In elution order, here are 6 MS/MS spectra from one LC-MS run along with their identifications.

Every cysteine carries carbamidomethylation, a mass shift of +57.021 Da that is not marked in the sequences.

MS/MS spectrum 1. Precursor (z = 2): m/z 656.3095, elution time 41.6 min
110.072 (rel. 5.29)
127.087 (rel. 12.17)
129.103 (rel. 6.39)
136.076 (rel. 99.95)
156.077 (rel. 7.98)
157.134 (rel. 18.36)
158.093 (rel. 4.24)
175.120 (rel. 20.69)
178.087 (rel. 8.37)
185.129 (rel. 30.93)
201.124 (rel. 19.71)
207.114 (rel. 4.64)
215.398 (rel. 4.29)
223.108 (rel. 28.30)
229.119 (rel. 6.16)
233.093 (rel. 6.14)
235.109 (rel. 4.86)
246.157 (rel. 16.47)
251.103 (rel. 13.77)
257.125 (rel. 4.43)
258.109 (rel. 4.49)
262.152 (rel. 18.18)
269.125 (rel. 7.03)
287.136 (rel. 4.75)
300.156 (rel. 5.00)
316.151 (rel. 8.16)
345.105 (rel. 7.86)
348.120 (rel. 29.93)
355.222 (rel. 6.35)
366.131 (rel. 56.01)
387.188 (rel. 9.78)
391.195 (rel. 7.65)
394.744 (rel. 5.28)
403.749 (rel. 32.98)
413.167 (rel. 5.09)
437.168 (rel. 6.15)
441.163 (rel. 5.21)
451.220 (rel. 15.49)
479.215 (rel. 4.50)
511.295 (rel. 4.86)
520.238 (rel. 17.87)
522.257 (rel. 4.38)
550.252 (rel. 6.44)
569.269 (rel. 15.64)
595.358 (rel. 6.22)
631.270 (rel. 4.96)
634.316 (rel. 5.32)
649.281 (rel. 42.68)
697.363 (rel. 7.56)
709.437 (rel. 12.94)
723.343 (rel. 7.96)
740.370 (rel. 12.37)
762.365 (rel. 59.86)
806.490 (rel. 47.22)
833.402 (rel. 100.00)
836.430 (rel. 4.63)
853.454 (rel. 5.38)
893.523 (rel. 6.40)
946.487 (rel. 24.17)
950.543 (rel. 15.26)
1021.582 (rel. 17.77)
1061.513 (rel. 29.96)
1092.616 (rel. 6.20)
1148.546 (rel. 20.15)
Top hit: YSDIAIEEESR, firm
Fragment ions:
- y1, 175.12
- y2, 262.15
- y3, 391.20
- y4, 520.24
- y5, 649.28
- y6, 762.37
- y7, 833.40
- y8, 946.49
- y9, 1061.51
- y10, 1148.55
- b2, 251.10
- b3, 366.13
- b4, 479.22
- b5, 550.25
- y1-17, 158.09
- y5-18, 631.27
- y9-18^2, 522.26
- b2-18, 233.09
- b3-18, 348.12
- a2, 223.11
- a4, 451.22
- IA-28 internal, 157.13
- IA internal, 185.13
- DI-28 internal, 201.12
- DI internal, 229.12
- DIA internal, 300.16
- SDI internal, 316.15
- SDIA internal, 387.19
- imm Y, 136.08

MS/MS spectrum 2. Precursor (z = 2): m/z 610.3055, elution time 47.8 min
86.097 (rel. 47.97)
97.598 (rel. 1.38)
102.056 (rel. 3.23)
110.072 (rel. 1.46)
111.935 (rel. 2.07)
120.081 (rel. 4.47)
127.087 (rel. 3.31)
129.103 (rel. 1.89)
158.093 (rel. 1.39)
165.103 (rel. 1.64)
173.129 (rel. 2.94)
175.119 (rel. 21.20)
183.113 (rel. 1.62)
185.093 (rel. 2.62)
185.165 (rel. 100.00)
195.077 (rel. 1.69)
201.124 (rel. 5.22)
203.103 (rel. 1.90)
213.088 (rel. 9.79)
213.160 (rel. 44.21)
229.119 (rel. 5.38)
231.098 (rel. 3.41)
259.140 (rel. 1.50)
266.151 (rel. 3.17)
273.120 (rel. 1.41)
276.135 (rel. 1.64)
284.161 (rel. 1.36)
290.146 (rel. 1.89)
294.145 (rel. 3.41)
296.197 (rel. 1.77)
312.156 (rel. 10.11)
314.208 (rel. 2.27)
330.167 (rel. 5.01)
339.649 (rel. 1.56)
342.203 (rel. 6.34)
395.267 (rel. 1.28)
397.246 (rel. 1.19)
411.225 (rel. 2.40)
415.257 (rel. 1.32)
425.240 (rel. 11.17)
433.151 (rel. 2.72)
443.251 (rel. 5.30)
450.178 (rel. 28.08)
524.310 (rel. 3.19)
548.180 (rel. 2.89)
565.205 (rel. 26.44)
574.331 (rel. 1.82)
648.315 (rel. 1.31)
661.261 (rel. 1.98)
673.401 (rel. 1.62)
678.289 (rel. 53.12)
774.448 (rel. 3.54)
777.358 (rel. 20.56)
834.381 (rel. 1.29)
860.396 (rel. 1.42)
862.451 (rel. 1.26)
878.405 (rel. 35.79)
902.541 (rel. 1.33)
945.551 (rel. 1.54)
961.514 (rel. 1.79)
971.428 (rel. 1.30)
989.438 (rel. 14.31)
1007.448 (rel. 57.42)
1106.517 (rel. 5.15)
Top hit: LVETVLDCDR, firm
Fragment ions:
- y1, 175.12
- y2, 290.15
- y3, 450.18
- y4, 565.21
- y5, 678.29
- y5^2, 339.65
- y6, 777.36
- y7, 878.41
- y8, 1007.45
- y9, 1106.52
- b2, 213.16
- b3, 342.20
- b4, 443.25
- y1-17, 158.09
- y2-17, 273.12
- y3-17, 433.15
- y4-17, 548.18
- y5-17, 661.26
- y7-18, 860.40
- y8-18, 989.44
- b4-18, 425.24
- b5-18, 524.31
- a2, 185.17
- a3, 314.21
- a4, 415.26
- TV-28 internal, 173.13
- TV-18 internal, 183.11
- TV internal, 201.12
- ET-28 internal, 203.10
- ET-18 internal, 213.09
- VE internal, 229.12
- ET internal, 231.10
- VET-18 internal, 312.16
- VET internal, 330.17
- imm L/I, 86.10
- imm E, 102.06

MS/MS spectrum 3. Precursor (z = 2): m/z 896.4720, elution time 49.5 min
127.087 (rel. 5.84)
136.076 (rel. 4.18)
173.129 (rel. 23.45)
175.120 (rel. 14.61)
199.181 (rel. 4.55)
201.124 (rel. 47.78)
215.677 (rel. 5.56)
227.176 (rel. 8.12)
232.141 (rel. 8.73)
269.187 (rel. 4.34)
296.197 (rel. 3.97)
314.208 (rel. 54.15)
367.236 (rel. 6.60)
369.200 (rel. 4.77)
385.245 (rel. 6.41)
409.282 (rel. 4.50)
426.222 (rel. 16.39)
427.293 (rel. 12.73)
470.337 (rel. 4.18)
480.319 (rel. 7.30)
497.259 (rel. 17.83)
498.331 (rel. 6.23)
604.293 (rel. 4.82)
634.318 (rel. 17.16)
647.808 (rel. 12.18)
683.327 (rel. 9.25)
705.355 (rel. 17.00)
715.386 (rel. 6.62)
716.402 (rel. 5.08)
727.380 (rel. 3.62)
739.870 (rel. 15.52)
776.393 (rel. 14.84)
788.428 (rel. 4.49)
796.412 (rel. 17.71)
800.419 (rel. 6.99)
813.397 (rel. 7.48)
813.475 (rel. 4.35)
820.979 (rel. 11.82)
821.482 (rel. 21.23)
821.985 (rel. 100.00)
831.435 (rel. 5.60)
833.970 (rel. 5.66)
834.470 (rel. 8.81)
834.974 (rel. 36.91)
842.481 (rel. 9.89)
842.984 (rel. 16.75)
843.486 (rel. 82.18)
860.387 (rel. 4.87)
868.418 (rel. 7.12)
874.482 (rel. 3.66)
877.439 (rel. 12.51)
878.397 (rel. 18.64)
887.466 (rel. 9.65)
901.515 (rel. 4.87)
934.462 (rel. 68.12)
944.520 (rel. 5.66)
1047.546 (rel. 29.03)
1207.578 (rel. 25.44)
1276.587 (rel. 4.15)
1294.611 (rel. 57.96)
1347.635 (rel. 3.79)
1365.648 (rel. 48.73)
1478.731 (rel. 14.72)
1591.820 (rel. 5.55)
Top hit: TVLLASCIGTAAHAGHGR, firm
Fragment ions:
- y1, 175.12
- y2, 232.14
- y3, 369.20
- y4, 426.22
- y5, 497.26
- y6, 634.32
- y7, 705.36
- y8, 776.39
- y9, 877.44
- y10, 934.46
- y11, 1047.55
- y12, 1207.58
- y12^2, 604.29
- y13, 1294.61
- y13^2, 647.81
- y14, 1365.65
- y14^2, 683.33
- y15, 1478.73
- y15^2, 739.87
- y16, 1591.82
- y16^2, 796.41
- b2, 201.12
- b3, 314.21
- b4, 427.29
- b5, 498.33
- y14-18, 1347.64
- b3-18, 296.20
- b4-18, 409.28
- b5-18, 480.32
- b7-18, 727.38
- a2, 173.13
- a5, 470.34
- parent-18^2, 887.47
- LL-28 internal, 199.18
- LL internal, 227.18
- LLAS internal, 385.25

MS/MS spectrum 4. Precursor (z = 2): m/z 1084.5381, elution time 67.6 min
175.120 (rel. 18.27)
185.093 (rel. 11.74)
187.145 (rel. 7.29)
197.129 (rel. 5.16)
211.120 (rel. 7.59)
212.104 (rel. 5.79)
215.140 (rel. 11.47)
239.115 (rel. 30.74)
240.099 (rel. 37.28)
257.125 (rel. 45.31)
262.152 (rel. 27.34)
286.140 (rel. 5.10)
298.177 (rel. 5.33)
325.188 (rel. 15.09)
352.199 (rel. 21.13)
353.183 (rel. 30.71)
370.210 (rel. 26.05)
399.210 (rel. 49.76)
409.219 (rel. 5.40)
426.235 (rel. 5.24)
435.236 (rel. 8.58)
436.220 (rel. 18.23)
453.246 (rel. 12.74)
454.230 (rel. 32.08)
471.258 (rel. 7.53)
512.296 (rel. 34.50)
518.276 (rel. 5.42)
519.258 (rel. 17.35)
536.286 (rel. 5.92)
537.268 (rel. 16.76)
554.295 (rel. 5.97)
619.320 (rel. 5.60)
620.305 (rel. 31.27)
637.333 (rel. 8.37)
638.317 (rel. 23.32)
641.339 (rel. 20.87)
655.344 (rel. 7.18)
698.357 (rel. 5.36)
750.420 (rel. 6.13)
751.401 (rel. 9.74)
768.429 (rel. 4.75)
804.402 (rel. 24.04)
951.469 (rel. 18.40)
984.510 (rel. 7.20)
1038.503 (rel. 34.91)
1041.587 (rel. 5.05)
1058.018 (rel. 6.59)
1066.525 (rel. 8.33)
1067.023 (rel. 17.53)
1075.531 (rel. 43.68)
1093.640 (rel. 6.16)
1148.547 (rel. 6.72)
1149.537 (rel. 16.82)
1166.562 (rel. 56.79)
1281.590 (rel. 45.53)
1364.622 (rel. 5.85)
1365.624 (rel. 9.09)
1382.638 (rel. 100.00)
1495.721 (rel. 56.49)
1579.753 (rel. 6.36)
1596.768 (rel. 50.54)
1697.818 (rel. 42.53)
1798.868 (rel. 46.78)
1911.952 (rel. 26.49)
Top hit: QQLTTTLTDQSFYEIHSR, firm
Fragment ions:
- y1, 175.12
- y2, 262.15
- y3, 399.21
- y4, 512.30
- y5, 641.34
- y6, 804.40
- y7, 951.47
- y8, 1038.50
- y9, 1166.56
- y10, 1281.59
- y11, 1382.64
- y12, 1495.72
- y13, 1596.77
- y14, 1697.82
- y15, 1798.87
- y16, 1911.95
- b2, 257.13
- b3, 370.21
- b4, 471.26
- y9-18, 1148.55
- y9-17, 1149.54
- y11-18, 1364.62
- y13-17, 1579.75
- b2-18, 239.12
- b2-17, 240.10
- b3-18, 352.20
- b3-17, 353.18
- b4-18, 453.25
- b4-17, 454.23
- b5-18, 554.30
- b6-18, 655.34
- b7-18, 768.43
- b9-18, 984.51
- parent-18^2, 1075.53
- LT-28 internal, 187.15
- LT-18 internal, 197.13
- LT internal, 215.14
- y11-18 13C, 1365.62

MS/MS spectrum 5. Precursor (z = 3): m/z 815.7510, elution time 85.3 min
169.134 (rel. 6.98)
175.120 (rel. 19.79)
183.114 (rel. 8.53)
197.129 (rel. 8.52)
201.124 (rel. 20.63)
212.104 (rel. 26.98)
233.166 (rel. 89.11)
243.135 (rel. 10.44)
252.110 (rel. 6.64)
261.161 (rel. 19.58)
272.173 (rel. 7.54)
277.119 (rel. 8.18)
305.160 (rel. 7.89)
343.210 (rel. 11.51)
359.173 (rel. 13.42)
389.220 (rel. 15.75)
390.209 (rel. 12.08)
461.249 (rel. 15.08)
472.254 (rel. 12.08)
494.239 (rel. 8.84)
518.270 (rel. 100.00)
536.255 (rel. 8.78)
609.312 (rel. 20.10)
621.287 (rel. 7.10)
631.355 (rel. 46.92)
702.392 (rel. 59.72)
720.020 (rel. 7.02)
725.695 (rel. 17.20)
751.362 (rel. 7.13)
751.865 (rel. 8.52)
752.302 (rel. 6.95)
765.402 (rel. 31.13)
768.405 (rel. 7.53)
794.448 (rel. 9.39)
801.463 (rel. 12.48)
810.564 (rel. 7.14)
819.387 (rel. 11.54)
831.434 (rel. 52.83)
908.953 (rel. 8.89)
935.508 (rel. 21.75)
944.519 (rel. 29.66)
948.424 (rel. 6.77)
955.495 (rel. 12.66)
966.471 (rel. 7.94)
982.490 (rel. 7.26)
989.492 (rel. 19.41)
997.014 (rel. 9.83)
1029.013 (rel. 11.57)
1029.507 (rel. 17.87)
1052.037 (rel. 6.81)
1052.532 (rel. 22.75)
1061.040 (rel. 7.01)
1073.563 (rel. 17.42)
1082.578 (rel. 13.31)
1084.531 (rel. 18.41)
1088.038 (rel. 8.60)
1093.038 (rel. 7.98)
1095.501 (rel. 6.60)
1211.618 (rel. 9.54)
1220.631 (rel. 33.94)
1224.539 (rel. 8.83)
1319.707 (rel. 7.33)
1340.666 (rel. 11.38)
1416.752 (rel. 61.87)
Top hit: FIQM[+15.9949]LENHPVFELEALGASQR, firm
Fragment ions:
- y1, 175.12
- y3, 390.21
- y4, 461.25
- y5, 518.27
- y6, 631.36
- y7, 702.39
- y8, 831.43
- y9, 944.52
- y10, 1073.56
- y11, 1220.63
- y12, 1319.71
- y13, 1416.75
- y17^2, 955.50
- y18^2, 1029.01
- y19^2, 1093.04
- b2, 261.16
- b3, 389.22
- b4, 536.26
- b12^2, 751.36
- y14-18^2, 768.41
- y18-64^2, 997.01
- y19-64^2, 1061.04
- y19-17^2, 1084.53
- b4-64, 472.25
- a2, 233.17
- PV-28 internal, 169.13
- PV internal, 197.13
- LE internal, 243.14
- NH internal, 252.11
- FE internal, 277.12
- LENH internal, 494.24
- b12^2 13C, 751.87
- y18^2 13C, 1029.51

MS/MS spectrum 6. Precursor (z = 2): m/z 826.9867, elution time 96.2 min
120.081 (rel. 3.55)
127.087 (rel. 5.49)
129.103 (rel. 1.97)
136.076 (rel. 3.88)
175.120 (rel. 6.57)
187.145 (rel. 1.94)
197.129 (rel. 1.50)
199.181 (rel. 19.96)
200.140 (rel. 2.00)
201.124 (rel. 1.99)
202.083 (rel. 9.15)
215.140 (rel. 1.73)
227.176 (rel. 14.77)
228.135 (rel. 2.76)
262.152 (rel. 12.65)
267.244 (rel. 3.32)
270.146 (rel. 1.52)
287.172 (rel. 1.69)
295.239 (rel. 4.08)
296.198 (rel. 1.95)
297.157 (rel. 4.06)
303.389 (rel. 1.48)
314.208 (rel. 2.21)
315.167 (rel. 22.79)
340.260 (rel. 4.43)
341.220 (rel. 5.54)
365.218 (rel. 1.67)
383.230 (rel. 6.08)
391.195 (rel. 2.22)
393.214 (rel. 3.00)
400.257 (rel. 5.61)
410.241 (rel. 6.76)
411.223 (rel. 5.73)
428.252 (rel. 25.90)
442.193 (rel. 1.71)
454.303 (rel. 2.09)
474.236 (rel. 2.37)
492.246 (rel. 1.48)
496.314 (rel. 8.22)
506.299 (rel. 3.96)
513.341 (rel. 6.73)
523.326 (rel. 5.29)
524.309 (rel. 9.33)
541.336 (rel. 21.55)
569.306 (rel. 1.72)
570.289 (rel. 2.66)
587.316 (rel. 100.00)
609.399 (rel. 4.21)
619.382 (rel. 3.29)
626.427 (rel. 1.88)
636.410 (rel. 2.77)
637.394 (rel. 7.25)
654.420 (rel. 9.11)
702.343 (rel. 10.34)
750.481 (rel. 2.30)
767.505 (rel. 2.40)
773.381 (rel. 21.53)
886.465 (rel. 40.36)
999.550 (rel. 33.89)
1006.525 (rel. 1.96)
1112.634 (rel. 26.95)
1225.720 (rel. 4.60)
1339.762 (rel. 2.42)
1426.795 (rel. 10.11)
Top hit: IISNLLILADPVESR, firm
Fragment ions:
- y1, 175.12
- y2, 262.15
- y3, 391.20
- y5, 587.32
- y6, 702.34
- y7, 773.38
- y8, 886.47
- y9, 999.55
- y10, 1112.63
- y11, 1225.72
- y12, 1339.76
- y13, 1426.80
- b2, 227.18
- b3, 314.21
- b4, 428.25
- b5, 541.34
- b6, 654.42
- b7, 767.51
- y5-18, 569.31
- y5-17, 570.29
- b3-18, 296.20
- b4-18, 410.24
- b4-17, 411.22
- b5-18, 523.33
- b5-17, 524.31
- b6-18, 636.41
- b6-17, 637.39
- b7-17, 750.48
- a2, 199.18
- a4, 400.26
- a5, 513.34
- a6, 626.43
- PV internal, 197.13
- NL-28 internal, 200.14
- IS internal, 201.12
- SN internal, 202.08
- NL internal, 228.14
- ISN-18 internal, 297.16
- ISN internal, 315.17
- LLI internal, 340.26
- NLL internal, 341.22
- NLLI internal, 454.30

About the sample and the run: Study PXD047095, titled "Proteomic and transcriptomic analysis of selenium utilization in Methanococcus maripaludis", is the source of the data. Biological source: Methanococcus maripaludis. Sample conditions: strain: JJ (DSM 2067); genome: CP026606; material: cells; medium: McSe medium. Digestion protease: trypsin. Instrument: Q Exactive; fragmentation: HCD.